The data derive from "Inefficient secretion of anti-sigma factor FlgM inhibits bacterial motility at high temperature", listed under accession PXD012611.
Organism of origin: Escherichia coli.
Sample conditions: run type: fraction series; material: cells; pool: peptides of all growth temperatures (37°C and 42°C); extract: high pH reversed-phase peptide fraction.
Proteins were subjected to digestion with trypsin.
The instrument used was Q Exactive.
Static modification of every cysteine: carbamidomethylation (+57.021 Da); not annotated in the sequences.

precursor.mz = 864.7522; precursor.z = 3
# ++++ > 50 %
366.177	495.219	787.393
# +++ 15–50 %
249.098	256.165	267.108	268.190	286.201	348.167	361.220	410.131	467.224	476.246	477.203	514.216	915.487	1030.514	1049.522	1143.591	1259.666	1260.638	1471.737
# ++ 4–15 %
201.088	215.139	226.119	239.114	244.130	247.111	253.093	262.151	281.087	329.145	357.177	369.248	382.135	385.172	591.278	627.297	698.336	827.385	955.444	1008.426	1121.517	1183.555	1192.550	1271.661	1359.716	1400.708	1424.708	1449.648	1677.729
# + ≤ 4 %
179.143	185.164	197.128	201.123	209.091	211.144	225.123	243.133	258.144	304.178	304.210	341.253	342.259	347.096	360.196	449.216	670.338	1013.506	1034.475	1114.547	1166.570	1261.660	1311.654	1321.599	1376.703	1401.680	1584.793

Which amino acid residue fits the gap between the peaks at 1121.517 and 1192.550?
The step is 71.033; alanine (A) has residue mass 71.037 and matches it.

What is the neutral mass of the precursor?
Neutral mass = 3 × (m/z − 1.00728) = 2591.235 Da.

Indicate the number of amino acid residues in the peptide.
The peptide is 23 residues long.

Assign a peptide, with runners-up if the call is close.
LDHEPSAEEIAEQLDKPVDDVSR (confidence 0.99)

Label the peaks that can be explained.
197.128 (internal PV); 201.088 (internal AE); 201.123 (a2); 215.139 (internal EI-CO); 225.123 (internal EI-H2O); 239.114 (internal HE-CO); 243.133 (internal EI); 244.130 (internal DK); 249.098 (internal HE-H2O); 253.093 (internal DH); 262.151 (y2); 267.108 (internal HE); 329.145 (internal AEQ); 348.167 (b3-H2O); 357.177 (internal QLD); 361.220 (y3); 366.177 (b3); 382.135 (internal DHE); 385.172 (internal EPSA); 467.224 (a4); 476.246 (y4); 477.203 (b4-H2O); 495.219 (b4); 514.216 (internal PSAEE); 591.278 (y5); 627.297 (internal PSAEEI); 787.393 (y7); 915.487 (y8); 1008.426 (b9); 1030.514 (y9); 1049.522 (y19++); 1121.517 (b10); 1143.591 (y10); 1192.550 (b11); 1271.661 (y11); 1321.599 (b12); 1400.708 (y12); 1449.648 (b13); 1471.737 (y13)

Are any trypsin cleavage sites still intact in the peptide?
There are none.

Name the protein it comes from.
RNA polymerase sigma factor RpoS (rpoS, P13445), residues 189 to 211.